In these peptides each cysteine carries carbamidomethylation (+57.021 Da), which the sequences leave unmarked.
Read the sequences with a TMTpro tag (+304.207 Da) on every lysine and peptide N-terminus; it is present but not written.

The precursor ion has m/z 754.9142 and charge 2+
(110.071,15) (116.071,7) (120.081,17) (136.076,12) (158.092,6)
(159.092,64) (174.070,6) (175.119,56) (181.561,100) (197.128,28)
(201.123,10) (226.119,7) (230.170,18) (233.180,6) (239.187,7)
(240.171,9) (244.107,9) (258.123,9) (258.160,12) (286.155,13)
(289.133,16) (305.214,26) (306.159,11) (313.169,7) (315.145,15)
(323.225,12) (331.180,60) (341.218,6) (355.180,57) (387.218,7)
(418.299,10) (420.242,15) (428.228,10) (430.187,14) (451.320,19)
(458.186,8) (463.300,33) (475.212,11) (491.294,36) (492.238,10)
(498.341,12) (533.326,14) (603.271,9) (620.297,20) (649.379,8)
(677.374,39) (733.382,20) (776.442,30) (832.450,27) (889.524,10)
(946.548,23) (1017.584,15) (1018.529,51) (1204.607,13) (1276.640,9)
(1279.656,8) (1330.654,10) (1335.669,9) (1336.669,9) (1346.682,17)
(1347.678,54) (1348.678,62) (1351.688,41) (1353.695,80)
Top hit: WWVLGAWMR (0.99)
Formula: C68[13C]7H106N16[15N]2O13S
Calculated monoisotopic mass: 1507.8083 Da
Matched intensity: 40%
Precursor neutral mass: 1507.814 Da
Order not fixed by the main ion series: none
Peak assignments:
158.092,y1-NH3
159.092,immonium W
175.119,y1
289.133,y2-NH3
305.214,intact tag
306.159,y2
315.145,internal GAW
341.218,internal VLGA
428.228,internal LGAW
463.300,a1
475.212,y3-NH3
491.294,b1
492.238,y3
603.271,y5-NH3
620.297,y5
649.379,a2
677.374,b2
733.382,y6
776.442,b3
832.450,y7
889.524,b4
946.548,b5
1017.584,b6
1018.529,y8

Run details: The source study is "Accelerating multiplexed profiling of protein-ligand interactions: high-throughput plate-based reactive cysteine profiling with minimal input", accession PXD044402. Organism of origin: Homo sapiens. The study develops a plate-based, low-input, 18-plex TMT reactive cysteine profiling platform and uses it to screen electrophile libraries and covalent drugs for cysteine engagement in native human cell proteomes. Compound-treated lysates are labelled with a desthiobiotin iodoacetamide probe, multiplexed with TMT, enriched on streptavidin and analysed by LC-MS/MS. The sample: strain: HEK293T; material: cell lysate; extract: DBIA-labelled cysteine peptides, streptavidin enrichment. Proteins were cut into peptides with trypsin. Measured on Orbitrap Eclipse (HCD).